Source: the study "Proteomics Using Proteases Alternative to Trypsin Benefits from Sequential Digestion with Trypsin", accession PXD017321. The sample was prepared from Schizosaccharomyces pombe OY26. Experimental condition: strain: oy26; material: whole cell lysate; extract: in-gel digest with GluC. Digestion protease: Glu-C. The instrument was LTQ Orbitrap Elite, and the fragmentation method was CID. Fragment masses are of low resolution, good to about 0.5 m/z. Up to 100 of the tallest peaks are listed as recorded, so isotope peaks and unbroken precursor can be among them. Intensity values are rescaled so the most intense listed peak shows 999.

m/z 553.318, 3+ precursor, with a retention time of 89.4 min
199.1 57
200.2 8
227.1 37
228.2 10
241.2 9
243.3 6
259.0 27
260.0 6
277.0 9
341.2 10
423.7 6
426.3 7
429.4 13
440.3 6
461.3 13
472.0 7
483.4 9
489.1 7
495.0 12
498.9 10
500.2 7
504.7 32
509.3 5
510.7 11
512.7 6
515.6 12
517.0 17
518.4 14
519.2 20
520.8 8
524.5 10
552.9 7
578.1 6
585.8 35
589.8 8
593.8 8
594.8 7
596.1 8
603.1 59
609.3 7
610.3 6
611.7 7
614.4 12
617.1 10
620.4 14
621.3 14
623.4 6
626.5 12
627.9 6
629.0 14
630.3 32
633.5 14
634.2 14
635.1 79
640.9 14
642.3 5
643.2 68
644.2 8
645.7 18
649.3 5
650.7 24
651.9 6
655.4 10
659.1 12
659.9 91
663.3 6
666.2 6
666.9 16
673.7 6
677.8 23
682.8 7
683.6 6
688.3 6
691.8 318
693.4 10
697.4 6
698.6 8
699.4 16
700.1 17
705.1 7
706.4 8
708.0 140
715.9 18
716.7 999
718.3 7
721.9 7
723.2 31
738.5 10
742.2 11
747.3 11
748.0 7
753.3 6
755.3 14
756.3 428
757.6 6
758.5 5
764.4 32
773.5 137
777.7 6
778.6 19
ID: LLNIRQFQRVIEE
Confidence: 99%
Other contenders: none close
Modifications: none
Formula: C74H124N22O21
Calculated monoisotopic mass: 1656.9311 Da
Backbone bonds with an ion: 6 of 12
Precursor neutral mass: 1656.932 Da
Order not fixed by the main ion series: N3-I4, R5-F7, Q8-V10
Peak assignments: 773.5 -> y_6, 603.1 -> y_9++ +RQF, 716.7 -> y_11++ +NI, 227.1 -> b_2 +LL, 635.1 -> b_10++, 691.8 -> b_11++ +I, 756.3 -> b_12++ +E, 259.0 -> y_2-H2O, 199.1 -> a_2